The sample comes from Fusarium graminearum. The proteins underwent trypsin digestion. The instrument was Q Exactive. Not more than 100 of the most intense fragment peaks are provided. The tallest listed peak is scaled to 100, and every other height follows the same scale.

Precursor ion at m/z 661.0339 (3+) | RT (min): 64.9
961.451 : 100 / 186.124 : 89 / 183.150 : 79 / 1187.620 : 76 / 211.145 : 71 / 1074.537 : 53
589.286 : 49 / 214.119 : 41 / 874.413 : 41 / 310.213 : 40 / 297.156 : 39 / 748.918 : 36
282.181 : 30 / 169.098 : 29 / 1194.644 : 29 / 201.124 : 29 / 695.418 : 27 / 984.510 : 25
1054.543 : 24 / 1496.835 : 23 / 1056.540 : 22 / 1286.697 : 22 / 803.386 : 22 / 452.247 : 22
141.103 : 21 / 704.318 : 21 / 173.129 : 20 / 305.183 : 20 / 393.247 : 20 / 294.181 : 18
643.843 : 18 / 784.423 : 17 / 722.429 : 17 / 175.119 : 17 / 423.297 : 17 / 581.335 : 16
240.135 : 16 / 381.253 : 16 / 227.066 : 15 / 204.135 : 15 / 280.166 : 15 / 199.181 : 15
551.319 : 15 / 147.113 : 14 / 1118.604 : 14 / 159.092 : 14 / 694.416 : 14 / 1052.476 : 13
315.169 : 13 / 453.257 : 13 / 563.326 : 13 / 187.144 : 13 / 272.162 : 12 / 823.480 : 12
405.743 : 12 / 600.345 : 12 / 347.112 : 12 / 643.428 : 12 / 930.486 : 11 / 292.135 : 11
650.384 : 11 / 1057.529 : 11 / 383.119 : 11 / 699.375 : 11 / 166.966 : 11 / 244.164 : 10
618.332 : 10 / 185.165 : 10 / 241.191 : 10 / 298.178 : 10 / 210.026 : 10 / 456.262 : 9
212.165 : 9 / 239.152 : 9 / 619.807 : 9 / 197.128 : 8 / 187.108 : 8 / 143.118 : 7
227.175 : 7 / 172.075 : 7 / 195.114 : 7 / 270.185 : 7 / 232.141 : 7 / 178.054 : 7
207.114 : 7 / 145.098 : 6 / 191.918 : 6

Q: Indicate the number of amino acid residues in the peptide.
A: Residues: 18.

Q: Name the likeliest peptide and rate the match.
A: NVTVAPLVLLSAVDHYNR
Posterior probability: 0.99

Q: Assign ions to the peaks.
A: 175.119 y1 | 589.286 y4 | 704.318 y5 | 803.386 y6 | 874.413 y7 | 961.451 y8 | 1074.537 y9 | 1187.620 y10 | 1286.697 y11 | 643.843 y11^2+ | 1496.835 y13 | 748.918 y13^2+ | 784.423 y14^2+ | 214.119 b2 | 315.169 b3 | 695.418 b7 | 1056.540 y9-18 | 297.156 b3-18 | 186.124 a2 | 141.103 AP-28 internal | 169.098 AP internal | 173.129 VT-28 internal | 183.150 PL-28 internal | 199.181 LL-28 internal | 201.124 VT internal | 211.145 PL internal | 227.175 LL internal | 272.162 TVA internal | 282.181 APL internal | 310.213 PLV internal | 381.253 VAPL internal | 423.297 PLVL internal